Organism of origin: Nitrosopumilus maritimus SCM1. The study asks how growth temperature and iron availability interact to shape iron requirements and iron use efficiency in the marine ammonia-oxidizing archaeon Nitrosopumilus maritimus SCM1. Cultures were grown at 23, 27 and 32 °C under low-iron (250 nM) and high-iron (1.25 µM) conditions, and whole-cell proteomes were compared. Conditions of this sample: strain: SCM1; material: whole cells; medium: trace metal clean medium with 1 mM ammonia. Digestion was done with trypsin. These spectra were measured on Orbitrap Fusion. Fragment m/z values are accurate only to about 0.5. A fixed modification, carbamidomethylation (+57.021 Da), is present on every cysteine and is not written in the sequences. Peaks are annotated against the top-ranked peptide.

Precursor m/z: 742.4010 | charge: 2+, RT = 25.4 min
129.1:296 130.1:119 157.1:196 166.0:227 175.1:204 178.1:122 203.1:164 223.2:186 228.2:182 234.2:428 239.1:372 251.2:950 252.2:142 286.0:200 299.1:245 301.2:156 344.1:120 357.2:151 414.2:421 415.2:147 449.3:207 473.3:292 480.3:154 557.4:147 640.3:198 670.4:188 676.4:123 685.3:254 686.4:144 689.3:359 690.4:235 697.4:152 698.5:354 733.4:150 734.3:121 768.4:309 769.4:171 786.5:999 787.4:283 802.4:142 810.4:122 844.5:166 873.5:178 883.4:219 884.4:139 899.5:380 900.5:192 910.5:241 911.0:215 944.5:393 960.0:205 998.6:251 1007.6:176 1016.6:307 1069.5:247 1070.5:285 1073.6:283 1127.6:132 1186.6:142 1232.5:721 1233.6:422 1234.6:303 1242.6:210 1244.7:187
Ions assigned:
175.1  y1 +R
689.3  y6
786.5  y7 +P
899.5  y8 +I
998.6  y9 +V
1127.6  y10 +E
1242.6  y11 +D
357.2  b3 +KID
698.5  b6 +EVI
157.1  y1-H2O
557.4  a5
733.4  precursor-H2O++
787.4  y7 iso1
900.5  y8 iso1
What it could be:
* KIDEVIPPWGSSR: 99%
Calculated mass: 1482.7831 Da
Explained intensity: 25%
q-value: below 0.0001
Protein: 4-hydroxybutyrate--CoA ligase [ADP-forming] (Nmar_0206, A9A1Y1)
Location: 336-348
Residues the ladder does not order: K1-I2, P8-S12